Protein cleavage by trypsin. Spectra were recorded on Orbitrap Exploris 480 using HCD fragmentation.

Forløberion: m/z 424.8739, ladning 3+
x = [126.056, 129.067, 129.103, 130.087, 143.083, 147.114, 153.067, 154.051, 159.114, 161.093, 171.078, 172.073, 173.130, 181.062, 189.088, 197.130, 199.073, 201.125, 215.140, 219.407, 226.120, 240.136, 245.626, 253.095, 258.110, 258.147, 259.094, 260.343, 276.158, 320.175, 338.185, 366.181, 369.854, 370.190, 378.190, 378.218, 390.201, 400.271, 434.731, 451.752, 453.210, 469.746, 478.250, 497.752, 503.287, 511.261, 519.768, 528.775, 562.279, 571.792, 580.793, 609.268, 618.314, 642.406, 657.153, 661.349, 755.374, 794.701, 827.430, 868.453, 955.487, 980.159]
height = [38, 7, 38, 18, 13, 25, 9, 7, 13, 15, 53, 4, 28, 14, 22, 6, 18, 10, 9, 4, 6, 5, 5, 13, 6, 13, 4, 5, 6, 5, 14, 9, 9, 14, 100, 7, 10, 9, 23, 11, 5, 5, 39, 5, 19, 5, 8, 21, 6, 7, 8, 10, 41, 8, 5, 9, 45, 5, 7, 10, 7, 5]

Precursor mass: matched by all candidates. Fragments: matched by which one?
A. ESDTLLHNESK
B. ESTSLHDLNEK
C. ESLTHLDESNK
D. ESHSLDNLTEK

B = ESTSLHDLNEK. How many b and y ions does each candidate match? 2 for A, 12 for B, 2 for C and 3 for D.

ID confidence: firm, 99%
Fragment ions: {"147.114": "y(1)+", "276.158": "y(2)+", "390.201": "y(3)+", "503.287": "y(4)+", "618.314": "y(5)+", "755.374": "y(6)+", "378.190": "y(6)++", "868.453": "y(7)+", "434.731": "y(7)++", "955.487": "y(8)+", "478.250": "y(8)++", "528.775": "y(9)++", "129.103": "y(1)-H2O+", "130.087": "y(1)-NH3+", "258.147": "y(2)-H2O+", "519.768": "y(9)-H2O++", "199.073": "b(2)-H2O+", "189.088": "a(2)+", "173.130": "int SL-CO", "201.125": "int SL", "253.095": "int HD", "320.175": "int SLH-H2O", "338.185": "int SLH", "366.181": "int LHD", "453.210": "int SLHD"}